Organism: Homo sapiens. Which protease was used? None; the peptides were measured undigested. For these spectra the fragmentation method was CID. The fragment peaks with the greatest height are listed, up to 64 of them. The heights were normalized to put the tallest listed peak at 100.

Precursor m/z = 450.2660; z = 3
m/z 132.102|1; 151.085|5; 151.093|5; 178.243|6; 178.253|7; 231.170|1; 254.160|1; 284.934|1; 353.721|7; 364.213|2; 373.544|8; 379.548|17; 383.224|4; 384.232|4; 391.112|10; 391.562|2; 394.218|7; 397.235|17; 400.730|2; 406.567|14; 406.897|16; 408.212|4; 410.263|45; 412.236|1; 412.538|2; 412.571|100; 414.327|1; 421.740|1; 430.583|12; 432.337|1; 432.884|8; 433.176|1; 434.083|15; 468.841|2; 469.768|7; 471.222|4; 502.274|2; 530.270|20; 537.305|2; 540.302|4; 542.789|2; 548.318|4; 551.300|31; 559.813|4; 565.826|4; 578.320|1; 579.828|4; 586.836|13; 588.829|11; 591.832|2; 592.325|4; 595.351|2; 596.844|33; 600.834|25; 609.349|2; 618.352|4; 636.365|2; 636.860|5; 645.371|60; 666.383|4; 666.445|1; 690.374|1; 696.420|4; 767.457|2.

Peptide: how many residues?
Residue count: 10.

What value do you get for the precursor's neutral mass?
That works out to 1347.776 Da: (m/z − 1.00728) × 3.

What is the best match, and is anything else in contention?
RPFERRLYVL
Estimated confidence: 99%

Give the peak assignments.
132.102 [y1] | 231.170 [y2] | 254.160 [b2] | 410.263 [y6++] | 421.740 [b6++] | 469.768 [b7-NH3++] | 502.274 [a4] | 530.270 [b4] | 548.318 [y8++] | 551.300 [b8-NH3++] | 559.813 [b8++] | 596.844 [y9++] | 600.834 [b9-NH3++] | 609.349 [b9++]

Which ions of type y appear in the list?
y1, y2, y6, y8 and y9.

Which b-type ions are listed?
b2, b4, b6, b8 and b9.

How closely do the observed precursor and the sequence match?
Theoretical m/z 450.2665; mass error -1.0 ppm.

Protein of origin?
General transcription factor 3C polypeptide 1 (GTF3C1, Q12789), residues 1019 to 1028.